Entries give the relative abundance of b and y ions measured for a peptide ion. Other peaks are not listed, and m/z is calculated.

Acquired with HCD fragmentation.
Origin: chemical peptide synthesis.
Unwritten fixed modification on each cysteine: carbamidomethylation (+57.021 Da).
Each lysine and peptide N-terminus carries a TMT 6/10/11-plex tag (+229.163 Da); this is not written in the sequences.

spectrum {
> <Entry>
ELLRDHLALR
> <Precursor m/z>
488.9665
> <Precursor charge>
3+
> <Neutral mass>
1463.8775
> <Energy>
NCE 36
175.119;100 (y1)
288.203;6 (y2)
305.195;13 (y5²⁺)
359.213;29 (b1)
362.709;6 (y6²⁺)
371.245;16 (b4²⁺)
428.758;52 (b5²⁺)
472.324;29 (y4)
497.288;42 (b6²⁺)
553.843;35 (y9²⁺)
585.381;10 (b3)
589.348;55 (b8²⁺)
609.383;48 (y5)
645.890;26 (b9²⁺)
724.410;19 (y6)
993.595;3 (y8)
}

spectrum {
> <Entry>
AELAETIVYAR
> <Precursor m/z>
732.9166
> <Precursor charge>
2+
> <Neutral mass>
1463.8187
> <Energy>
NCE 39
175.119;100 (y1)
246.156;15 (y2)
301.207;50 (b1)
409.219;16 (y3)
430.250;80 (b2)
508.288;10 (y4)
543.334;34 (b3)
614.371;32 (b4)
621.372;7 (y5)
722.420;23 (y6)
743.414;41 (b5)
844.461;50 (b6)
851.462;9 (y7)
922.499;16 (y8)
957.545;21 (b7)
1035.583;18 (y9)
1056.614;16 (b8)
1164.626;13 (y10)
1219.677;2 (b9)
}

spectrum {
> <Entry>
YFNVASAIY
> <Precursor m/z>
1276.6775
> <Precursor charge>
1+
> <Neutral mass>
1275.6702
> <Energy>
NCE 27
393.234;9 (b1)
540.302;11 (b2)
654.345;23 (b3)
753.413;48 (b4)
824.450;49 (b5)
911.482;42 (b6)
982.520;77 (b7)
1095.604;100 (b8)
}

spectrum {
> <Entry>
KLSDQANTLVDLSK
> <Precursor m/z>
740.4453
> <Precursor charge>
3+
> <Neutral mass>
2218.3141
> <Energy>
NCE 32
294.218;3 (b1²⁺)
350.760;3 (b2²⁺)
376.276;18 (y1)
394.276;3 (b3²⁺)
451.789;77 (b4²⁺)
452.289;21 (y6²⁺)
463.308;47 (y2)
515.818;25 (b5²⁺)
551.337;29 (b6²⁺)
576.392;46 (y3)
587.428;4 (b1)
608.359;65 (b7²⁺)
658.882;100 (b8²⁺)
659.382;47 (y10²⁺)
691.419;81 (y4)
700.512;2 (b2)
715.424;62 (b9²⁺)
764.959;30 (b10²⁺)
790.487;64 (y5)
822.472;46 (b11²⁺)
879.014;7 (b12²⁺)
902.571;9 (b4)
903.571;21 (y6)
922.530;3 (b13²⁺)
1004.619;9 (y7)
1030.630;4 (b5)
1101.667;5 (b6)
1118.662;6 (y8)
1189.699;3 (y9)
1215.710;5 (b7)
1316.757;2 (b8)
1317.758;6 (y10)
1429.842;1 (b9)
}

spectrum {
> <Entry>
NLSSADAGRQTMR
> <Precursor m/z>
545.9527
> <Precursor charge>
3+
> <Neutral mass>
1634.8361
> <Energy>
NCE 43
175.119;56 (y1)
268.136;4 (y4²⁺)
306.159;6 (y2)
344.213;33 (b1)
374.698;2 (y6²⁺)
407.207;10 (y3)
410.216;100 (y7²⁺)
457.297;23 (b2)
467.730;3 (y8²⁺)
535.266;15 (y4)
544.329;16 (b3)
546.764;3 (y10²⁺)
551.296;3 (b9²⁺)
590.280;6 (y11²⁺)
631.361;17 (b4)
646.822;3 (y12²⁺)
665.849;3 (b11²⁺)
702.398;7 (b5)
731.370;23 (b12²⁺)
817.425;31 (b6)
888.462;4 (b7)
945.484;3 (b8)
}

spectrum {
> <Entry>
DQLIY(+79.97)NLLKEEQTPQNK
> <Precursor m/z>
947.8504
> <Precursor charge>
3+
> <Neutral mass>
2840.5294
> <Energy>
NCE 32
345.197;51 (b1)
358.219;6 (y4²⁺)
376.276;27 (y1)
408.742;3 (y5²⁺)
473.256;29 (b2)
490.319;17 (y2)
586.340;23 (b3)
618.377;5 (y3)
699.424;22 (b4)
715.430;100 (y4)
780.443;38 (y9²⁺)
816.478;26 (y5)
820.465;41 (b9²⁺)
836.985;23 (y10²⁺)
884.986;34 (b10²⁺)
893.527;13 (y11²⁺)
944.536;21 (y6)
949.507;43 (b11²⁺)
950.549;17 (y12²⁺)
1013.537;28 (b12²⁺)
1056.496;11 (b6)
1064.061;17 (b13²⁺)
1072.064;12 (y13²⁺)
1073.579;17 (y7)
1128.606;10 (y14²⁺)
1169.581;7 (b7)
1176.616;5 (b15²⁺)
1185.148;10 (y15²⁺)
1202.621;18 (y8)
1233.638;4 (b16²⁺)
1249.177;4 (y16²⁺)
1282.665;8 (b8)
1559.879;3 (y9)
}

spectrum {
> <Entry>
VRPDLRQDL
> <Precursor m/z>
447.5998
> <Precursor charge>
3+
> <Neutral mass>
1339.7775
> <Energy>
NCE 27
132.102;9 (y1)
243.174;26 (b2²⁺)
247.129;6 (y2)
329.239;6 (b1)
349.213;100 (b4²⁺)
405.755;3 (b5²⁺)
428.730;9 (y7²⁺)
483.806;12 (b6²⁺)
485.340;3 (b2)
531.289;9 (y4)
644.373;38 (y5)
856.452;9 (y7)
}

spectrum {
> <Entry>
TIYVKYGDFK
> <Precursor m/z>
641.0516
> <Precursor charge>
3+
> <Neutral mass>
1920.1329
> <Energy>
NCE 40
331.218;67 (b1)
376.276;29 (y1)
444.302;52 (b2)
523.344;100 (y2)
532.349;18 (b5²⁺)
607.365;63 (b3)
608.361;28 (y6²⁺)
613.881;6 (b6²⁺)
638.371;12 (y3)
642.392;3 (b7²⁺)
657.895;13 (y7²⁺)
695.393;38 (y4)
699.905;47 (b8²⁺)
706.434;33 (b4)
739.426;21 (y8²⁺)
773.440;4 (b9²⁺)
795.968;12 (y9²⁺)
858.456;49 (y5)
1063.692;2 (b5)
1215.714;9 (y6)
1314.782;3 (y7)
1398.803;2 (b8)
1477.846;2 (y8)
}

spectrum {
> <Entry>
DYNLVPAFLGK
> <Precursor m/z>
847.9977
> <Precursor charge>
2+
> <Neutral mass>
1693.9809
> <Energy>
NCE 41
345.197;40 (b1)
376.276;15 (y1)
433.297;35 (y2)
508.260;19 (b2)
546.381;17 (y3)
622.303;100 (b3)
693.450;13 (y4)
735.387;61 (b4)
764.487;6 (y5)
834.456;24 (b5)
861.540;53 (y6)
960.608;5 (y7)
1002.546;2 (b7)
1073.692;1 (y8)
}